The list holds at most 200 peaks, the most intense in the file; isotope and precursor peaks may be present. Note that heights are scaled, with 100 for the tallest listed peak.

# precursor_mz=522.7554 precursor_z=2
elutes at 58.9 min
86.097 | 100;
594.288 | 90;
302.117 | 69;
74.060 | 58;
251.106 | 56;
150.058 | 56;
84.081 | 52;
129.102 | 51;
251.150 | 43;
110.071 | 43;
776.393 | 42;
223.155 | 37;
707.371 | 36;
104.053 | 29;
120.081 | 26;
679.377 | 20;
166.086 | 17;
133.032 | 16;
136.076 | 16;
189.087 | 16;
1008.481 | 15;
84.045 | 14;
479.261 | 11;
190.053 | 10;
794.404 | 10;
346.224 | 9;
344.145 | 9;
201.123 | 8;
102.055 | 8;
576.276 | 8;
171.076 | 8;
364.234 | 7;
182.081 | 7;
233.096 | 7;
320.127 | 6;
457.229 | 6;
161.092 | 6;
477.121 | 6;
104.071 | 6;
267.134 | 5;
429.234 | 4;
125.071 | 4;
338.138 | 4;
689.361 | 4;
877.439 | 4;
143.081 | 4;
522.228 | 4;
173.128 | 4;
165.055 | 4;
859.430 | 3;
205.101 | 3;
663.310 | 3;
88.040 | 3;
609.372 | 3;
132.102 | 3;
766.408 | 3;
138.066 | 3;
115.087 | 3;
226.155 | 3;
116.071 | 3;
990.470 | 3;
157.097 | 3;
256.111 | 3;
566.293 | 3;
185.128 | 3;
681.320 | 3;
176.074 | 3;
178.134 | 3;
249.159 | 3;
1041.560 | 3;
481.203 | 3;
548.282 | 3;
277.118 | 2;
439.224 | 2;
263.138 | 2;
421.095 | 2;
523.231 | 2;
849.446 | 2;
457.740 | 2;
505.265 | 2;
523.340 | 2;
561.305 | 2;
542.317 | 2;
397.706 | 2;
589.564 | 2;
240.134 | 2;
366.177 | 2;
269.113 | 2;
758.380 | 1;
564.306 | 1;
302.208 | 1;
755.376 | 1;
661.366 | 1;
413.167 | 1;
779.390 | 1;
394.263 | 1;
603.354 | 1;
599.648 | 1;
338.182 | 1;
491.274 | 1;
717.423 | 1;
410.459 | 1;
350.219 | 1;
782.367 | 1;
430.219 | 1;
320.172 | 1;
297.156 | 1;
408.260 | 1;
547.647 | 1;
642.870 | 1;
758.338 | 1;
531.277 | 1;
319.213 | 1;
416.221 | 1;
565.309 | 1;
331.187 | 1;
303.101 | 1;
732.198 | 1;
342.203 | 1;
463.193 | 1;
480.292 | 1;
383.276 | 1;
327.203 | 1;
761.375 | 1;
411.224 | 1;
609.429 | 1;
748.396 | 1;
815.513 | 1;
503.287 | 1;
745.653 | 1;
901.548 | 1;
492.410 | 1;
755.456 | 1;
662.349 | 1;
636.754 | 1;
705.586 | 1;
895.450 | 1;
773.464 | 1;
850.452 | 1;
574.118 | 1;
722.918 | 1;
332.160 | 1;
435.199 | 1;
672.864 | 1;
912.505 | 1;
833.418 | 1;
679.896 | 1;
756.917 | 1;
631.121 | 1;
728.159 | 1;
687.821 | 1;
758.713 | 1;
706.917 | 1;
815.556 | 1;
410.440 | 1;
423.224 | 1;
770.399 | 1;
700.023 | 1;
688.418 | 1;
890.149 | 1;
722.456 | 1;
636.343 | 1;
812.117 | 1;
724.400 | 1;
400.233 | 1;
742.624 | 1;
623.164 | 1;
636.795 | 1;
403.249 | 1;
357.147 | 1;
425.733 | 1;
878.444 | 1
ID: HILDDISTM
Reliability: 99%
Calculated mass: 1043.4957 Da | Matched intensity: 60% | Backbone bonds with an ion: 7 of 8 | Protein match: Caskin-2 (CASKIN2, Q8WXE0) | Location: 1181-1189 | Precursor neutral mass: 1043.496 Da | Order taken from the database: H1-I2
Peak annotations: 74.060 is Imm-T, 86.097 is Imm-L/I, 88.040 is Imm-D, 104.053 is Imm-M, 110.071 is Imm-H, 150.058 is y1, 161.092 is int. ST-CO, 171.076 is int. ST-H2O, 173.128 is int. IS-CO, 189.087 is int. ST, 201.123 is int. IS, 223.155 is a2, 233.096 is y2-H2O, 240.134 is b4(2+), 251.106 is y2, 251.150 is b2, 320.127 is y3-H2O, 338.138 is y3, 342.203 is int. ILD, 344.145 is int. LDD, 346.224 is b3-H2O, 364.234 is b3, 397.706 is b7(2+), 439.224 is b8-H2O(2+), 457.229 is int. ILDD, 479.261 is b4, 566.293 is a5, 576.276 is b5-H2O, 594.288 is b5, 679.377 is a6, 689.361 is b6-H2O, 707.371 is b6, 766.408 is a7, 776.393 is b7-H2O, 794.404 is b7, 877.439 is b8-H2O, 878.444 is b8-H2O+i, 895.450 is b8

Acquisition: Organisms in this study: Homo sapiens and Human immunodeficiency virus 1. No protease was added before measurement. Measured on Q Exactive HF.